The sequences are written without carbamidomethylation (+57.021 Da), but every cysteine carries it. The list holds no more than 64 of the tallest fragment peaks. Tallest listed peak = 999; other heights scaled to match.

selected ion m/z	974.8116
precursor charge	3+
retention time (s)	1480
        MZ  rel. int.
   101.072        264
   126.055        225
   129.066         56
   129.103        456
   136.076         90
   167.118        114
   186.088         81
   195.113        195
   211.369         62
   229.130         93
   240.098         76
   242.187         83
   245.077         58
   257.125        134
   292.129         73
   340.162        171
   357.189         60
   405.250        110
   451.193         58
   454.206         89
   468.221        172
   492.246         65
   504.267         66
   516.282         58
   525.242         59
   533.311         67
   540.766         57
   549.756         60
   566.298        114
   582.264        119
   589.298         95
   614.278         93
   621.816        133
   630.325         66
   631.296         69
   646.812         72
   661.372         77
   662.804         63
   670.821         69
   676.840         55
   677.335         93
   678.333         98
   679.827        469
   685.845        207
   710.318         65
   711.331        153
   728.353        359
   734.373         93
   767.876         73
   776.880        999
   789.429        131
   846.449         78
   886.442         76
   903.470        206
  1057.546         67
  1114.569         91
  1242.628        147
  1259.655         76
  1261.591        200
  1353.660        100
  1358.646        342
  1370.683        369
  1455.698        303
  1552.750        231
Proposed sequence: KLYQQQGGPGGQQPPPPGGEKDSSKDEL
Reliability: high, 99%
Alternative assignments: nothing close
Formula: C125H196N36O45
Theoretical neutral mass: 2921.4155 Da
Error: -0.9 ppm
Backbone bonds with an ion: 16 of 27
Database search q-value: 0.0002
Observed mass: 2921.413 Da
Annotated peaks: 776.880 y15²⁺, 679.827 y13²⁺, 1370.683 b13, 728.353 y14²⁺, 1358.646 y13, 1455.698 y14, 101.072 immonium Q, 1552.750 y15, 685.845 b13²⁺, 903.470 b8, 1261.591 y12, 195.113 int PP, 468.221 int PGGQQ, 340.162 int QGGP, 1242.628 b12, 257.125 int QQ, 621.816 b12²⁺, 789.429 b6, 167.118 int PP-CO, 566.298 int PPGGEK, 405.250 b3, 1353.660 b13-NH3, 678.333 y6, 677.335 b13-NH3²⁺, 229.130 int QQ-CO, 734.373 b14²⁺, 1114.569 b11, 136.076 immonium Y, 242.187 b2, 186.088 int QG, 846.449 b7, 661.372 b5, 886.442 b8-NH3, 767.876 y15-H2O²⁺, 292.129 int YQ, 631.296 y12²⁺, 670.821 y13-H2O²⁺, 1057.546 b10, 533.311 b4, 504.267 y4, 245.077 int DE, 516.282 b4-NH3, 676.840 b13-H2O²⁺

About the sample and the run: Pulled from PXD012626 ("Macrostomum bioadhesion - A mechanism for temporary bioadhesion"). This sample is of Macrostomum lignano origin. Sample details: strain: DV1; material: tail tissue; extract: deglycosylated. Proteolysis: Lys-N. The peptide ions were fragmented by HCD; the mass spectrometer was Q Exactive.